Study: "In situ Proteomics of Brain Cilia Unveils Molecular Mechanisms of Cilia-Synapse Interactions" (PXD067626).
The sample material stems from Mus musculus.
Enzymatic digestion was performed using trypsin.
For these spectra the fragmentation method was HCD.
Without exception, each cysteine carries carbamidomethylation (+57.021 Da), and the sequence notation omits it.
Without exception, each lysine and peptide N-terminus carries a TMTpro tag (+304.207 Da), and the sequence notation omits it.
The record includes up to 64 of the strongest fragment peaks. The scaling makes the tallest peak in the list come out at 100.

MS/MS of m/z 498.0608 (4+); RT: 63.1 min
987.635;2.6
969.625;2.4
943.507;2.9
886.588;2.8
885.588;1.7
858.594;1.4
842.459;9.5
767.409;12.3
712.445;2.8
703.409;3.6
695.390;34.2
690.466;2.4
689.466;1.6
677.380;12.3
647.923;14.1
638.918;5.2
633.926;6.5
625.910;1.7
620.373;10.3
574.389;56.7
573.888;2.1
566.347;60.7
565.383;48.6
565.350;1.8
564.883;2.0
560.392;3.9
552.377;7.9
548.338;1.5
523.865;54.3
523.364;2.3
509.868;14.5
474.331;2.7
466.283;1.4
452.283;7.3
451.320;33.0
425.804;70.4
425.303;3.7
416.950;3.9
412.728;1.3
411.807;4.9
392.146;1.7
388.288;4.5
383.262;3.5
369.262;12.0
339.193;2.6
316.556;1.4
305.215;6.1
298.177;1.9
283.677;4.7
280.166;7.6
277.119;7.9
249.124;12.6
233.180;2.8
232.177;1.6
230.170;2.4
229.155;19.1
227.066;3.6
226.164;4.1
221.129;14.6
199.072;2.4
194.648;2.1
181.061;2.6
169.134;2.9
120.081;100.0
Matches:
1. KLPVTFEDK (0.99)
Molecular formula: C74[13C]21H156N14[15N]6O24
Monoisotopic mass: 1988.2128 Da
Mass error: +0.7 ppm
Explained intensity: 79%
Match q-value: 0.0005
Neutral mass: 1988.214 Da
Annotation:
987.635;2.6 unassigned
969.625;2.4 unassigned
943.507;2.9 y5
886.588;2.8 unassigned
885.588;1.7 unassigned
858.594;1.4 unassigned
842.459;9.5 y4
767.409;12.3 unassigned
712.445;2.8 b7++
703.409;3.6 unassigned
695.390;34.2 y3
690.466;2.4 unassigned
689.466;1.6 unassigned
677.380;12.3 y3-H2O
647.923;14.1 b6++
638.918;5.2 b6-H2O++
633.926;6.5 unassigned
625.910;1.7 unassigned
620.373;10.3 unassigned
574.389;56.7 b5++
573.888;2.1 unassigned
566.347;60.7 y2
565.383;48.6 b5-H2O++
565.350;1.8 unassigned
564.883;2.0 unassigned
560.392;3.9 unassigned
552.377;7.9 unassigned
548.338;1.5 y2-H2O
523.865;54.3 b4++
523.364;2.3 unassigned
509.868;14.5 unassigned
474.331;2.7 b3++
466.283;1.4 unassigned
452.283;7.3 unassigned
451.320;33.0 y1
425.804;70.4 b2++
425.303;3.7 unassigned
416.950;3.9 unassigned
412.728;1.3 y4-H2O++
411.807;4.9 unassigned
392.146;1.7 FED internal
388.288;4.5 unassigned
383.262;3.5 unassigned
369.262;12.0 b1++
339.193;2.6 y3-H2O++
316.556;1.4 unassigned
305.215;6.1 tag ion
298.177;1.9 PVT internal
283.677;4.7 y2++
280.166;7.6 PVT-H2O internal
277.119;7.9 FE internal
249.124;12.6 TF internal
233.180;2.8 unassigned
232.177;1.6 unassigned
230.170;2.4 unassigned
229.155;19.1 unassigned
227.066;3.6 unassigned
226.164;4.1 y1++
221.129;14.6 TF-CO internal
199.072;2.4 unassigned
194.648;2.1 unassigned
181.061;2.6 unassigned
169.134;2.9 unassigned
120.081;100.0 imm F